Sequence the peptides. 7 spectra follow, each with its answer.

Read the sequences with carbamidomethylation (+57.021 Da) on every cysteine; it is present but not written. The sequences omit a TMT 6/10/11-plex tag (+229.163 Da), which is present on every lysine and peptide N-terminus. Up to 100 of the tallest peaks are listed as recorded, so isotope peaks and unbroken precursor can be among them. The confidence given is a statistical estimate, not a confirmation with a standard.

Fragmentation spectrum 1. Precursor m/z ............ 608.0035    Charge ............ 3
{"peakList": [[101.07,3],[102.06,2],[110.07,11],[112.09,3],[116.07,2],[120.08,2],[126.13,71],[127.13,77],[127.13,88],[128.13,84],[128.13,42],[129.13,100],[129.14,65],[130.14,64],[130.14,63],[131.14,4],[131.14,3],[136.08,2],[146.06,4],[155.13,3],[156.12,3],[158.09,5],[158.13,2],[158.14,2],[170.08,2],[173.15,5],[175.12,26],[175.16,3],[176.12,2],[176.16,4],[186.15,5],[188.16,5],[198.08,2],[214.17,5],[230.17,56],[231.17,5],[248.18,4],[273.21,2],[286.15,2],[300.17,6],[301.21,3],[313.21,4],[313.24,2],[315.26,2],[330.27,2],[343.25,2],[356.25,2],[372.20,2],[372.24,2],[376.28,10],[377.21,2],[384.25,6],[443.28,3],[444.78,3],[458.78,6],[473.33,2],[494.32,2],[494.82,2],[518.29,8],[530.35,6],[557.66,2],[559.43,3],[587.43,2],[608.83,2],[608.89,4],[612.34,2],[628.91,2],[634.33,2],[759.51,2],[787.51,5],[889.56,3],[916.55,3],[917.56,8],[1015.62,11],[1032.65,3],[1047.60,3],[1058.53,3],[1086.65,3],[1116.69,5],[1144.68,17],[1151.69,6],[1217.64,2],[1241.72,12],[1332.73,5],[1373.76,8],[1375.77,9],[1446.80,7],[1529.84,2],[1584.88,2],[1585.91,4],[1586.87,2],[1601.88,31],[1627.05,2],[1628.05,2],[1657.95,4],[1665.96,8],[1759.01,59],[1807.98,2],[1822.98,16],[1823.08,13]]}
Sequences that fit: {"M[Oxidation]APMVGKDITER": "strong, 90%"}
Matched peaks:
| m/z | ion |
|---|---|
| 102.06 | E immonium |
| 112.09 | R-NH3 immonium |
| 126.13 | tag reporter |
| 127.13 | tag reporter |
| 127.13 | tag reporter |
| 128.13 | tag reporter |
| 128.13 | tag reporter |
| 129.13 | tag reporter |
| 129.14 | tag reporter |
| 130.14 | tag reporter |
| 130.14 | tag reporter |
| 131.14 | tag reporter |
| 131.14 | tag reporter |
| 158.09 | y1-NH3 |
| 175.12 | y1 |
| 176.12 | y1 M+1 |
| 230.17 | intact tag |
| 231.17 | intact tag M+1 |
| 286.15 | y2-H2O |
| 377.21 | b1 |
| 384.25 | b2-CH4SO |
| 518.29 | y4 |
| 612.34 | b4-CH4SO |
| 1047.60 | y7 |

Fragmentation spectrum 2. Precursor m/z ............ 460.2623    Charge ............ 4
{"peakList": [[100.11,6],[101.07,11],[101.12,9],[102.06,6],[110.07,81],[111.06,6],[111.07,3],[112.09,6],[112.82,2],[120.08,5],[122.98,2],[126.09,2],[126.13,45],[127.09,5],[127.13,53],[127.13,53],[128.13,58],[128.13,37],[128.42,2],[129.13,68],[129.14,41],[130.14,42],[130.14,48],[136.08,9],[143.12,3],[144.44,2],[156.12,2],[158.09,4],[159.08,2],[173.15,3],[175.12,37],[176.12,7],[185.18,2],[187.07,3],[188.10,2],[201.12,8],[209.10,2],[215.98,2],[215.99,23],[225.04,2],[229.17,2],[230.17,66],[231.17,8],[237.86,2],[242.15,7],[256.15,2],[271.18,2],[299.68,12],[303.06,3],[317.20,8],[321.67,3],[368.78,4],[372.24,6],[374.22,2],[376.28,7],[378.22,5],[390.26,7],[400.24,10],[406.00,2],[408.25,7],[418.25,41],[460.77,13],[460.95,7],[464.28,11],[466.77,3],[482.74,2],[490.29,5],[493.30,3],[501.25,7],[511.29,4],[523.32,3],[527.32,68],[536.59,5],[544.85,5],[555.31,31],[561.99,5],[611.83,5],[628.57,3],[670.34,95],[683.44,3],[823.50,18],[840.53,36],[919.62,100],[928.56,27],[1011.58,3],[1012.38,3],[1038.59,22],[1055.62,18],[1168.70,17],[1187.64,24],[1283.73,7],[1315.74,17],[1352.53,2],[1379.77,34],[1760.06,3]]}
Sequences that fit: {"STHDLQSPPNKR": "very strong, 99%"}
Matched peaks:
| m/z | ion |
|---|---|
| 101.07 | Q immonium |
| 110.07 | H immonium |
| 111.07 | H immonium M+1 |
| 112.09 | R-NH3 immonium |
| 126.13 | tag reporter |
| 127.13 | tag reporter |
| 127.13 | tag reporter |
| 128.13 | tag reporter |
| 128.13 | tag reporter |
| 129.13 | tag reporter |
| 129.14 | tag reporter |
| 130.14 | tag reporter |
| 130.14 | tag reporter |
| 158.09 | y1-NH3 |
| 175.12 | y1 |
| 176.12 | y1 M+1 |
| 230.17 | intact tag |
| 231.17 | intact tag M+1 |
| 242.15 | int LQ |
| 317.20 | b1 |
| 372.24 | y4^2+ |
| 390.26 | a2 |
| 400.24 | b2-H2O |
| 418.25 | b2 |
| 464.28 | y6^2+ |
| 527.32 | a3 |
| 555.31 | b3 |
| 670.34 | b4 |
| 823.50 | y5-NH3 |
| 840.53 | y5 |
| 1038.59 | y7-NH3 |
| 1055.62 | y7 |
| 1168.70 | y8 |
| 1283.73 | y9 |

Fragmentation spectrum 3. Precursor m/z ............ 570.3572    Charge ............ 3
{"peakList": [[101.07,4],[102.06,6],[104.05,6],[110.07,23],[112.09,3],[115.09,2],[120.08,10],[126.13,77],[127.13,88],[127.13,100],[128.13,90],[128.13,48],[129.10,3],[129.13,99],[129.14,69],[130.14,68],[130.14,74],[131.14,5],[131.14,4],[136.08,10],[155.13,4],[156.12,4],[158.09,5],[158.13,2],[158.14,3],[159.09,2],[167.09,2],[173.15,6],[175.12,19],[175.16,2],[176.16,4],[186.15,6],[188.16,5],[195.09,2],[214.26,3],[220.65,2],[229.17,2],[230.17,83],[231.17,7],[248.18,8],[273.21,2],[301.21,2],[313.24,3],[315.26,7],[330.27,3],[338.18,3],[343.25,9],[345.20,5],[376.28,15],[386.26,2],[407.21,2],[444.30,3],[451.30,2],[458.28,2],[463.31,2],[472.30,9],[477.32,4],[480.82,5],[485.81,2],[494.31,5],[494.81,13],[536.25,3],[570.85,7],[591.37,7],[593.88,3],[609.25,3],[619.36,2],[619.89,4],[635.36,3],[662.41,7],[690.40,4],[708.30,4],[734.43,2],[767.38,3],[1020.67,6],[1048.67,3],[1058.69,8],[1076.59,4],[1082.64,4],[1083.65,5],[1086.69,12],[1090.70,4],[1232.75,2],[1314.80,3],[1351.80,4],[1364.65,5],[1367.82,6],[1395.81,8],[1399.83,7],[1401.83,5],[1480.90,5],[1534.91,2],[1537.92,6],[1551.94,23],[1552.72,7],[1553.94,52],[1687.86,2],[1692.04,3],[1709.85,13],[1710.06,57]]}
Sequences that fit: {"LEFAKANTK": "strong, 90%"}
Matched peaks:
| m/z | ion |
|---|---|
| 102.06 | E immonium |
| 120.08 | F immonium |
| 126.13 | tag reporter |
| 127.13 | tag reporter |
| 127.13 | tag reporter |
| 128.13 | tag reporter |
| 128.13 | tag reporter |
| 129.13 | tag reporter |
| 129.14 | tag reporter |
| 130.14 | tag reporter |
| 130.14 | tag reporter |
| 131.14 | tag reporter |
| 131.14 | tag reporter |
| 230.17 | intact tag |
| 231.17 | intact tag M+1 |
| 315.26 | a1 |
| 343.25 | b1 |
| 376.28 | y1 |
| 444.30 | a2 |
| 472.30 | b2 |
| 477.32 | y2 |
| 591.37 | y3 |
| 619.36 | b3 |
| 662.41 | y4 |
| 690.40 | b4 |
| 1090.70 | y6 |
| 1232.75 | b7 |

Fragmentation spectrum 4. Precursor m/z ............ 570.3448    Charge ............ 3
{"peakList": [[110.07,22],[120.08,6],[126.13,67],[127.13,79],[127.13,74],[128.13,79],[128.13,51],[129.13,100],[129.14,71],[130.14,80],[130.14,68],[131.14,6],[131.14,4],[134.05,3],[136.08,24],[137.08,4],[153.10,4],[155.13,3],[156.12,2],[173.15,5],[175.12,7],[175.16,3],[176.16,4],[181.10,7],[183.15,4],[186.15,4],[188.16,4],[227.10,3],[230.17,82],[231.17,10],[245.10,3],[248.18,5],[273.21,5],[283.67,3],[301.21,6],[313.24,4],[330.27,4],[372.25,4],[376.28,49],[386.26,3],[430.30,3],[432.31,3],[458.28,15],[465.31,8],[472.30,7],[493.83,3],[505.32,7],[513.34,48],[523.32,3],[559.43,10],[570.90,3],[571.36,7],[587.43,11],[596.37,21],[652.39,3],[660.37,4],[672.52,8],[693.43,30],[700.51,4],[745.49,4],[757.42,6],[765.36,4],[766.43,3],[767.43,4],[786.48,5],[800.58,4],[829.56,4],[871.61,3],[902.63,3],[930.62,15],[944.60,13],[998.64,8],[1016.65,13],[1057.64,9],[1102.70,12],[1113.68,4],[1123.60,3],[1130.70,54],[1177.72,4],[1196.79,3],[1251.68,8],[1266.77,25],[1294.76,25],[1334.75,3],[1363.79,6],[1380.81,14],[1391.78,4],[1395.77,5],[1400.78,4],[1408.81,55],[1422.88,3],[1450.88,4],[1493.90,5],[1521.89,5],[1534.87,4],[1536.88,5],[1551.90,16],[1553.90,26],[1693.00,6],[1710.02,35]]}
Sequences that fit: {"KIQDNFEK": "strong, 90%"}
Matched peaks:
| m/z | ion |
|---|---|
| 120.08 | F immonium |
| 126.13 | tag reporter |
| 127.13 | tag reporter |
| 127.13 | tag reporter |
| 128.13 | tag reporter |
| 128.13 | tag reporter |
| 129.13 | tag reporter |
| 129.14 | tag reporter |
| 130.14 | tag reporter |
| 130.14 | tag reporter |
| 131.14 | tag reporter |
| 131.14 | tag reporter |
| 230.17 | intact tag |
| 231.17 | intact tag M+1 |
| 376.28 | y1 |
| 472.30 | b4^2+ |
| 505.32 | y2 |
| 559.43 | a1 |
| 587.43 | b1 |
| 652.39 | y3 |
| 672.52 | a2 |
| 700.51 | b2 |
| 766.43 | y4 |
| 800.58 | a3 |
| 1057.64 | b5 |

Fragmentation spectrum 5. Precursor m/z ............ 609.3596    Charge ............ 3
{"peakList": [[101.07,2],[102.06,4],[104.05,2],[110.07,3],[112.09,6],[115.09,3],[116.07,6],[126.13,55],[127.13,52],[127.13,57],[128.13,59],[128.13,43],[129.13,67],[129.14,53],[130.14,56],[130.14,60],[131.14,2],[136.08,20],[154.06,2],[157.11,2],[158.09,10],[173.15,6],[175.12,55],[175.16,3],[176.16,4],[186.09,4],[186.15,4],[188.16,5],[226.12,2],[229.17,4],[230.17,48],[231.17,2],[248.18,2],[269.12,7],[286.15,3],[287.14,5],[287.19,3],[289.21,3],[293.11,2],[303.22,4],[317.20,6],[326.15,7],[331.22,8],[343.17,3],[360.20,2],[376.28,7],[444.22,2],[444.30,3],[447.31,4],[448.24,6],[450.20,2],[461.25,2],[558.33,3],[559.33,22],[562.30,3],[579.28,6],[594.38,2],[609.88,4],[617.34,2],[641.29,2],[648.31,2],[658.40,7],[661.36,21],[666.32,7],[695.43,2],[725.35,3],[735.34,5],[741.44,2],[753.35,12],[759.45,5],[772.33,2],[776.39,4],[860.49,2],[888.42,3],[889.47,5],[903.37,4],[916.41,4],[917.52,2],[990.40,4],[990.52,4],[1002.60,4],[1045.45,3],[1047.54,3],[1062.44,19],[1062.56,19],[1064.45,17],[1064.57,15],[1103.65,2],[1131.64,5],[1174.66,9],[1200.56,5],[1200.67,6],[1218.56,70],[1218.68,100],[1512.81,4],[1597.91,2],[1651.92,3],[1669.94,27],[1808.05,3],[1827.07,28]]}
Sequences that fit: {"GTKQEETFAK": "strong, 90%"}
Matched peaks:
| m/z | ion |
|---|---|
| 101.07 | Q immonium |
| 102.06 | E immonium |
| 126.13 | tag reporter |
| 127.13 | tag reporter |
| 127.13 | tag reporter |
| 128.13 | tag reporter |
| 128.13 | tag reporter |
| 129.13 | tag reporter |
| 129.14 | tag reporter |
| 130.14 | tag reporter |
| 130.14 | tag reporter |
| 131.14 | tag reporter |
| 230.17 | intact tag |
| 231.17 | intact tag M+1 |
| 287.19 | b1 |
| 376.28 | y1 |
| 447.31 | y2 |
| 594.38 | y3 |
| 695.43 | y4 |
| 1002.60 | b5 |
| 1103.65 | a6 |
| 1131.64 | b6 |

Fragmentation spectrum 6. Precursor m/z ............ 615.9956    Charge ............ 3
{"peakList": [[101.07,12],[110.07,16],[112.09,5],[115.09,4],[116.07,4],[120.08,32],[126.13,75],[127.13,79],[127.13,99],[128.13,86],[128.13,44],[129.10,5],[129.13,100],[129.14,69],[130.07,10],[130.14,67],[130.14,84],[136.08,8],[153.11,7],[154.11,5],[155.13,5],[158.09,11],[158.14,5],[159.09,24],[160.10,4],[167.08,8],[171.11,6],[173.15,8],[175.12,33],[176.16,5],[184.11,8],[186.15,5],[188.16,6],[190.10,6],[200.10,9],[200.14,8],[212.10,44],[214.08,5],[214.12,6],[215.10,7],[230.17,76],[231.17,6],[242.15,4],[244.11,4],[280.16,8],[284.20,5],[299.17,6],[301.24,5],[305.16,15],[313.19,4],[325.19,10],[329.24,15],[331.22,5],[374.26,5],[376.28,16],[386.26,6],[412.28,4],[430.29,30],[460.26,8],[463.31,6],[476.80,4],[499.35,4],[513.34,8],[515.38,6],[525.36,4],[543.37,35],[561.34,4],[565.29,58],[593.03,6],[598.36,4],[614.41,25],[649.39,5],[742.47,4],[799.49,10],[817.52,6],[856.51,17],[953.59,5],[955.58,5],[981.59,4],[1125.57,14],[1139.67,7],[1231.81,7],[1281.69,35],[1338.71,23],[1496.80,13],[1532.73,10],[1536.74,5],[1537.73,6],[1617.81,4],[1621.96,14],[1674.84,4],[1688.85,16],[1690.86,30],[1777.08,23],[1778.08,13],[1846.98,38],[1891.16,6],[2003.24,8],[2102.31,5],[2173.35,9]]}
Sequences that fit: {"TEKYWDGWFR": "very strong, 99%"}
Matched peaks:
| m/z | ion |
|---|---|
| 112.09 | R-NH3 immonium |
| 120.08 | F immonium |
| 126.13 | tag reporter |
| 127.13 | tag reporter |
| 127.13 | tag reporter |
| 128.13 | tag reporter |
| 128.13 | tag reporter |
| 129.13 | tag reporter |
| 129.14 | tag reporter |
| 130.14 | tag reporter |
| 130.14 | tag reporter |
| 136.08 | Y immonium |
| 158.09 | y1-NH3 |
| 159.09 | W immonium |
| 160.10 | W immonium M+1 |
| 175.12 | y1 |
| 230.17 | intact tag |
| 231.17 | intact tag M+1 |
| 305.16 | y2-NH3 |
| 331.22 | b1 |
| 460.26 | b2 |
| 565.29 | y4 |
| 817.52 | b3 |
| 1281.69 | b6 |
| 1338.71 | b7 |

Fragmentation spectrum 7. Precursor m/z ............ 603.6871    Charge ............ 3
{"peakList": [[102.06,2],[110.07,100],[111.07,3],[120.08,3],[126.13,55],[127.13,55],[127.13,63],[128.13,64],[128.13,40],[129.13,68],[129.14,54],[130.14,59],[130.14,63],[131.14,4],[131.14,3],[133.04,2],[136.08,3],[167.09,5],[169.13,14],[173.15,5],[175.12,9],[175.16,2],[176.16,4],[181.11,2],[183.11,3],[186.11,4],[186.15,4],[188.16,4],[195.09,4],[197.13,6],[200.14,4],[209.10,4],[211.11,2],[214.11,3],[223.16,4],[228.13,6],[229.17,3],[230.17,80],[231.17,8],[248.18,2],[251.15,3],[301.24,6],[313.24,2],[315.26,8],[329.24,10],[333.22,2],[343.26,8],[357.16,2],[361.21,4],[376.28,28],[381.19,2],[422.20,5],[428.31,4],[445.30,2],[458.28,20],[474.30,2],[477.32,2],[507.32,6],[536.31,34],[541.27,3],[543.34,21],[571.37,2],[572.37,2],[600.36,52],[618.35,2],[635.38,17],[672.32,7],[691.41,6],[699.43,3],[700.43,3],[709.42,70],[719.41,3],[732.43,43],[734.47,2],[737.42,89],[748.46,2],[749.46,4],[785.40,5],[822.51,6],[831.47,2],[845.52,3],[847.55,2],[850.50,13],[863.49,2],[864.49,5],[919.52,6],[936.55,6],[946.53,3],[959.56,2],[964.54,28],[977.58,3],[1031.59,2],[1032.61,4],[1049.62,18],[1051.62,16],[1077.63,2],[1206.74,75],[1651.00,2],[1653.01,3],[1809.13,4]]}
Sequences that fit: {"VVDGHLNLPVCK": "very strong, 99%"}
Matched peaks:
| m/z | ion |
|---|---|
| 110.07 | H immonium |
| 111.07 | H immonium M+1 |
| 126.13 | tag reporter |
| 127.13 | tag reporter |
| 127.13 | tag reporter |
| 128.13 | tag reporter |
| 128.13 | tag reporter |
| 129.13 | tag reporter |
| 129.14 | tag reporter |
| 130.14 | tag reporter |
| 130.14 | tag reporter |
| 131.14 | tag reporter |
| 131.14 | tag reporter |
| 133.04 | C(cam) immonium |
| 167.09 | int GH-CO |
| 169.13 | int PV-CO |
| 195.09 | int GH |
| 197.13 | int PV |
| 200.14 | int LN-CO |
| 223.16 | int HL-CO |
| 228.13 | int LN |
| 230.17 | intact tag |
| 231.17 | intact tag M+1 |
| 251.15 | int HL |
| 301.24 | a1 |
| 329.24 | b1 |
| 357.16 | int PVC |
| 376.28 | y1 |
| 428.31 | b2 |
| 536.31 | y2 |
| 543.34 | b3 |
| 600.36 | b4 |
| 618.35 | y3-NH3 |
| 635.38 | y3 |
| 709.42 | a5 |
| 719.41 | b5-H2O |
| 732.43 | y4 |
| 737.42 | b5 |
| 822.51 | a6 |
| 845.52 | y5 |
| 850.50 | b6 |
| 936.55 | a7 |
| 946.53 | b7-H2O |
| 959.56 | y6 |
| 964.54 | b7 |
| 1077.63 | b8 |

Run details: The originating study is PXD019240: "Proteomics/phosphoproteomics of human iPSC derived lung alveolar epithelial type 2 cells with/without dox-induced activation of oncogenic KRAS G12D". Material from Homo sapiens was analysed. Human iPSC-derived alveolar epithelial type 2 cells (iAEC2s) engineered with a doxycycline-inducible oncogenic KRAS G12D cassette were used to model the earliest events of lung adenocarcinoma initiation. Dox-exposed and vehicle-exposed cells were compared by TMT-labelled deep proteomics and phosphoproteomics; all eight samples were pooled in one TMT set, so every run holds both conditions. Protease for the digest: trypsin. The instrument used was Q Exactive HF-X. Fragments with a clear isotope pattern were recalculated as singly charged ions.